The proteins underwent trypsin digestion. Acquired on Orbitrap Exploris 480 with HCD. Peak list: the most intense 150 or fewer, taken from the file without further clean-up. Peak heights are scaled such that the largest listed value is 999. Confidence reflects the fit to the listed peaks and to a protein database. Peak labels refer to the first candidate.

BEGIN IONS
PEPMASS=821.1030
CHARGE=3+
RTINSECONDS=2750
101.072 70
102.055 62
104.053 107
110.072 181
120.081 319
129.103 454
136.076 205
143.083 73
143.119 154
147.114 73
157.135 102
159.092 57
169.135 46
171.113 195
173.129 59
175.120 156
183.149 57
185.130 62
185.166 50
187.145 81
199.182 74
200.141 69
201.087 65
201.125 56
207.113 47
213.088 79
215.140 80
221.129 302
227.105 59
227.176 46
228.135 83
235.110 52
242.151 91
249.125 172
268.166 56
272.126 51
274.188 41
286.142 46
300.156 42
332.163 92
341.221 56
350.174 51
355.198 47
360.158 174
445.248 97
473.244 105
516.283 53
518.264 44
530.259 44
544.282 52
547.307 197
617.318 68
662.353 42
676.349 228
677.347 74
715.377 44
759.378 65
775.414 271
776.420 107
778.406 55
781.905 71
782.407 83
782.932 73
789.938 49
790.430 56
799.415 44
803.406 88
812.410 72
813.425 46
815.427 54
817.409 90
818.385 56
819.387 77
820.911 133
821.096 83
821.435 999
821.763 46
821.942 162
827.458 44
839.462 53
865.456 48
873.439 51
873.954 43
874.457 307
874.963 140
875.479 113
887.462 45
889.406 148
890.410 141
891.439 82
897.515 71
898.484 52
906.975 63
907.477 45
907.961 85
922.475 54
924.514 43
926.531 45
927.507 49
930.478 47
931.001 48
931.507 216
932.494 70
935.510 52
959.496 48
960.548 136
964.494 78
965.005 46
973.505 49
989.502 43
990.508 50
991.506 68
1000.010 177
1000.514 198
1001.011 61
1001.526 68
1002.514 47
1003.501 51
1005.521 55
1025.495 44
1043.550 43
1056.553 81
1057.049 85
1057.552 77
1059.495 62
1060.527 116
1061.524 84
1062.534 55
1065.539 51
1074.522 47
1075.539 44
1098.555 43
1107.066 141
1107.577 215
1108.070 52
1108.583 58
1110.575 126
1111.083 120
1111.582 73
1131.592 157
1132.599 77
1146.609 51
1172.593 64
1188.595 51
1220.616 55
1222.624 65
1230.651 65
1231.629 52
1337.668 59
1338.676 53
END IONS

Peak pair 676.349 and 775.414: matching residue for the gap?
With a residue mass of 99.068, valine (V) matches the gap of 99.065.

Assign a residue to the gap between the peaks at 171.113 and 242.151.
For a gap of 71.038, the match is alanine (A), with residue mass 71.037.

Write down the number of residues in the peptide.
Length: 23 residues.

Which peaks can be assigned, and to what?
[(175.120, "y1 +R"), (547.307, "y5"), (676.349, "y6 +E"), (775.414, "y7 +V"), (931.507, "y9 +GV"), (1131.592, "y11 +AE"), (1230.651, "y12 +V"), (874.457, "y16(2+)"), (931.001, "y17(2+) +I"), (1110.575, "y20(2+) +PDF"), (171.113, "b2 +GI"), (242.151, "b3 +A"), (1231.629, "b11"), (817.409, "y15-NH3(2+)"), (865.456, "y16-H2O(2+)"), (922.475, "b9-H2O"), (143.119, "a2"), (815.427, "parent-NH3(3+)"), (821.096, "parent(3+)"), (286.142, "internal EGV"), (300.156, "internal VAE"), (355.198, "internal PEK"), (360.158, "internal PDF"), (473.244, "internal PDFI"), (518.264, "internal PEKY"), (102.055, "immonium E"), (104.053, "immonium M"), (120.081, "immonium F"), (136.076, "immonium Y"), (677.347, "y6+i"), (776.420, "y7+i"), (874.963, "y16(2+)+i"), (1111.083, "y20(2+)+i"), (1111.582, "y20(2+)+2i"), (1132.599, "y11+i")]

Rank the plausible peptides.
GIAPDFIPEKYVAEGVVEGMLAR
ID confidence: 99%

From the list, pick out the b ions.
b2, b3 and b11.

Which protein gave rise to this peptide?
uroporphyrinogen-III C-methyltransferase (DVU_0734, Q72E45, Nitratidesulfovibrio vulgaris), residues 352 to 374.

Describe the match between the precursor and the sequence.
+6.0 ppm, based on a calculated m/z of 821.0980.

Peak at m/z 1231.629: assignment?
Assignment for m/z 1231.629: b11, i.e. the first 11 residues (GIAPDFIPEKY), charge 1+.